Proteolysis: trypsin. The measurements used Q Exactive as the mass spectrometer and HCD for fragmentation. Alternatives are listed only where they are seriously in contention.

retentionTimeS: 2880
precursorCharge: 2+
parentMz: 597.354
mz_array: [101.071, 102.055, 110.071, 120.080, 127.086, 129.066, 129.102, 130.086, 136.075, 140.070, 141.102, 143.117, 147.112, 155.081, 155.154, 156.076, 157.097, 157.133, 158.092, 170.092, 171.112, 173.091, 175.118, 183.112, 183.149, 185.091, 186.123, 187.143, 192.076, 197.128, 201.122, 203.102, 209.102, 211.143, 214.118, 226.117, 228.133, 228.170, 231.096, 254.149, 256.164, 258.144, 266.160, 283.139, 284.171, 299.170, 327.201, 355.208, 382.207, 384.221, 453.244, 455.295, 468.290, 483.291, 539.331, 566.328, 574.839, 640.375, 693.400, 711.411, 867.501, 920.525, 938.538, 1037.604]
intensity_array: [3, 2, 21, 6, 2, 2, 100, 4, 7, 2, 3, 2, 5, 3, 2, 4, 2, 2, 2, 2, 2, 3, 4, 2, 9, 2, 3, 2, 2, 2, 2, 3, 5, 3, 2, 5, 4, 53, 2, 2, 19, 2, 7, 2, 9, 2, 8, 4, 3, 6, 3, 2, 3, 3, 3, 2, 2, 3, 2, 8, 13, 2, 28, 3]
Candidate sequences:
1. (+57.02)-VVAGVATALAHK (prob. 0.90)
PTMs: carbamidomethylation on the N-terminus
Theoretical neutral mass: 1192.6928 Da
Cleavages seen: 11 of 11
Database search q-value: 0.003
Observed mass: 1192.693 Da
Stretches of unproven order: none
Peak annotations: 147.112 y_1, 284.171 y_2, 355.208 y_3, 468.290 y_4, 539.331 y_5, 640.375 y_6, 711.411 y_7, 867.501 y_9, 938.538 y_10, 1037.604 y_11, 157.097 b_1, 256.164 b_2, 327.201 b_3, 384.221 b_4, 483.291 b_5, 130.086 y_1-17, 266.160 y_2-18, 693.400 y_7-18, 920.525 y_10-18, 129.102 a_1, 228.170 a_2, 455.295 a_5, 101.071 AG-28 internal, 129.066 AG internal, 143.117 VA-28 internal, 155.081 AT-18 internal, 171.112 VA internal, 173.091 AT internal, 209.102 AH internal, 228.133 VAG internal, 299.170 AGVA internal, 110.071 imm H